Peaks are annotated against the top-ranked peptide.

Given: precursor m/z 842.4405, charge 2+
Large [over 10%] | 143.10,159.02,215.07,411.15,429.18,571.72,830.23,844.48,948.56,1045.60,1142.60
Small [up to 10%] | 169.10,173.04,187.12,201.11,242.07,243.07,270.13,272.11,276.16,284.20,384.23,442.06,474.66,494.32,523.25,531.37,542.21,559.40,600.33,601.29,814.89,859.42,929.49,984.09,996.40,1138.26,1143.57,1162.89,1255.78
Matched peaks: 284.20 is y2; 948.56 is y7; 474.66 is y7++; 1045.60 is y8; 523.25 is y8++; 1142.60 is y9; 571.72 is y9++; 1255.78 is y10; 429.18 is b3; 542.21 is b4; 559.40 is y4-NH3; 411.15 is b3-H2O; 215.07 is a2; 159.02 is immonium W; 1143.57 is y9 isotope
Proposed peptide: EIWLPPPQFYEVR(+10)
How sure: 0.99
Alternative assignments: none close
Molecular formula: C76[13C]6H116N14[15N]4O20
Calculated mass: 1682.8696 Da
Mass error: -1.9 ppm
Explained intensity: 58%
Backbone bonds with an ion: 5 of 12
Protein match: Acyl-coenzyme A diphosphatase NUDT19 (NUDT19, A8MXV4)
Protein positions: 253-265
Species: Homo sapiens
Order not fixed by the main ion series: E1-W3, P7-E11, V12-R13

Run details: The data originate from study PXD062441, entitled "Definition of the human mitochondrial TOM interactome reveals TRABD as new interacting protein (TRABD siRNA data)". Source organism: Homo sapiens. Conditions of this sample: strain: HEK293 Flp-In T-REx; material: whole cell lysate; medium: SILAC DMEM high glucose with 10% dialyzed FBS; time: 72 h after siRNA transfection; silac mix: TRABD siRNA versus non-targeting siRNA. Proteins were digested with trypsin. For these measurements the instrument was Orbitrap Ascend and fragmentation was done by HCD. Fragment tolerance: 0.5 m/z.